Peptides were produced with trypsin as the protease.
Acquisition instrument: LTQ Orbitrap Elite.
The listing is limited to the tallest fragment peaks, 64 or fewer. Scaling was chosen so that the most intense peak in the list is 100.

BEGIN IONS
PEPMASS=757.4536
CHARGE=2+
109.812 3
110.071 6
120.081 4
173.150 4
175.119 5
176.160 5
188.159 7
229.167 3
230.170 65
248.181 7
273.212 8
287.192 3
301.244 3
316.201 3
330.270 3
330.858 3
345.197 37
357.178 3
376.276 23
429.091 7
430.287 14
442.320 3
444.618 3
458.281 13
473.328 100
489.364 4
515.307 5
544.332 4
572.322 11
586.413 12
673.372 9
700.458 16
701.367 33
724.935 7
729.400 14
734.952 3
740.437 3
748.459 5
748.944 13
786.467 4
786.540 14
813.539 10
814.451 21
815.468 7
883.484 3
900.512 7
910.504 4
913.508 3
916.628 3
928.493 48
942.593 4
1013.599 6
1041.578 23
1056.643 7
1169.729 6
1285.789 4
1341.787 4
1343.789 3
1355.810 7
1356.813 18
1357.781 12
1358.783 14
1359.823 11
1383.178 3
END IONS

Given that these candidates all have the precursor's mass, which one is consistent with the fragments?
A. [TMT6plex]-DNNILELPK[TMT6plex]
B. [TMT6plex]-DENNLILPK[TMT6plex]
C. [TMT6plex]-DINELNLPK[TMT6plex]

[TMT6plex]-DINELNLPK[TMT6plex] (C). Matches (b and y ions) = 7 for A, 7 for B and 12 for C.

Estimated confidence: very high, 99%
Explained peaks: 376.28 y1 +K[TMT6plex]; 473.33 y2 +P; 586.41 y3 +L; 700.46 y4 +N; 813.54 y5 +L; 345.20 b1 +[TMT6plex]-D; 458.28 b2 +I; 572.32 b3 +N; 701.37 b4 +E; 814.45 b5 +L; 928.49 b6 +N; 1041.58 b7 +L; 430.29 a2; 544.33 a3; 673.37 a4; 748.94 prec-17^2; 357.18 int(INE); 230.17 whole tag